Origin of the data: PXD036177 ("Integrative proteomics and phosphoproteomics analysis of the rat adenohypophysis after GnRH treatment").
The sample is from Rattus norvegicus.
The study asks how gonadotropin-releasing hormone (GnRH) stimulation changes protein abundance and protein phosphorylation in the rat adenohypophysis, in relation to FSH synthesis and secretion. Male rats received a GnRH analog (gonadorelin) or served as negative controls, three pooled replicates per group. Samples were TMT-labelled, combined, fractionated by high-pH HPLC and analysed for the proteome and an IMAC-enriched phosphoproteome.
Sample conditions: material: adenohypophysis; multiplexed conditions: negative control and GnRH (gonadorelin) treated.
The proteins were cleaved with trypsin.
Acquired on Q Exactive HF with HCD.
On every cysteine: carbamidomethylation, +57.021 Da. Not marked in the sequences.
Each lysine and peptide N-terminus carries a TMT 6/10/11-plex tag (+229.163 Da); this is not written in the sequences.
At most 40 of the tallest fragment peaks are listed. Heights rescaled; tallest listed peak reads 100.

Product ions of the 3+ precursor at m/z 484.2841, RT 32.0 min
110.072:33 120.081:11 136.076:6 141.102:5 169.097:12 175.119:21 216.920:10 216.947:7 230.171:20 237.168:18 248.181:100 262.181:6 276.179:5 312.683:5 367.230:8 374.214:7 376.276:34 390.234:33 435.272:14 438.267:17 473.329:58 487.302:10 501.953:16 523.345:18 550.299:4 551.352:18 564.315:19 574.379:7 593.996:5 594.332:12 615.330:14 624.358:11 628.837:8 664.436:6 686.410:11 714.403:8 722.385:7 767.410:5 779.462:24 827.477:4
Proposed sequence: VGDNVLHLAQR
Assignment confidence: secure
Mods: only the fixed ones | Calculated mass: 1449.8255 Da | Explained intensity: 21% | Cleavages seen: 6 of 10 | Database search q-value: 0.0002 | Protein match: Ferredoxin-2, mitochondrial (Fdx2, A6JNN6) | Protein positions: 77-87 | Protein's organism: Rattus norvegicus | Order not shown by the fragments: V1-N4, A9-Q10
Interpreted peaks: y1 175.119 | y3 374.214 | y4 487.302 | y5 624.358 | y5 2+ 312.683 | b4 615.330 | b5 714.403 | b6 827.477 | immonium H 110.072 | whole tag 230.171
Another precursor seems to contribute: HALLDVTPK/3 at m/z 484.64, with y1 376.276 | b2 438.267 | y2 473.329 | b3 551.352 | y3 574.379 | b4 664.436 | b5 779.462